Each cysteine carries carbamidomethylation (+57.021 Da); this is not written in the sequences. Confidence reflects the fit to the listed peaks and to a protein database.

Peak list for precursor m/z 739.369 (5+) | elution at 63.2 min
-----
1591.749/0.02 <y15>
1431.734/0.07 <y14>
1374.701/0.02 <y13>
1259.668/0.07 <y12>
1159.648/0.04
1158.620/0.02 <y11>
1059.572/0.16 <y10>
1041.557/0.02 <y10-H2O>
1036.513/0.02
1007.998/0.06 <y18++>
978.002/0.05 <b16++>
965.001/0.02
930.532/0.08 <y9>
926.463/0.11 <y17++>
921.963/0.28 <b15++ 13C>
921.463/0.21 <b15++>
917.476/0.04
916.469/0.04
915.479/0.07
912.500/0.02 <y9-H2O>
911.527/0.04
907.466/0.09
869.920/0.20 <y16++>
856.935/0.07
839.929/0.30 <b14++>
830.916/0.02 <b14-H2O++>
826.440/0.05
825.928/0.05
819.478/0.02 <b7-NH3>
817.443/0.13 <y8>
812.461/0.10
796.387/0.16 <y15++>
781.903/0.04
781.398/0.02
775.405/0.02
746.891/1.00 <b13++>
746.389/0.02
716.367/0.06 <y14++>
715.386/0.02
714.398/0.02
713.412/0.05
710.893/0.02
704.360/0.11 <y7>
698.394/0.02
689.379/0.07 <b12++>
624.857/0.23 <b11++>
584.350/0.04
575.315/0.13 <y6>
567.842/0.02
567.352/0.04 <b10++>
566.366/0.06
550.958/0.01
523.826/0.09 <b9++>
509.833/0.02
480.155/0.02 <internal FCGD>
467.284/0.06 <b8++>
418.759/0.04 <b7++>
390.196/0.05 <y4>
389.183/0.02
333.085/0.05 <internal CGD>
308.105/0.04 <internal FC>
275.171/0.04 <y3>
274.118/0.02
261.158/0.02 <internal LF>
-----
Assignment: RRPVVVEPISDEDWYLFCGDTVEILEGKDAGK
Certainty: strong
Formula: C164H254N42O53S
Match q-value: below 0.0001
Protein's organism: Homo sapiens
Measured neutral mass: 3691.809 Da
Order taken from the database: R1-E7, G27-K28, A30-K32

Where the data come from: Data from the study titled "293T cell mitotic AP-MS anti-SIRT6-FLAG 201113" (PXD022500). The origin of the sample is Homo sapiens. Experimental condition: strain: HEK293T; material: cells; treatment: paclitaxel (mitotic arrest); time: mitosis; medium: DMEM with 10% fetal bovine serum; extract: anti-FLAG immunoprecipitation, in-gel digest. The peptides come from proteins digested with trypsin. For these measurements the instrument was Q Exactive HF and fragmentation was done by HCD.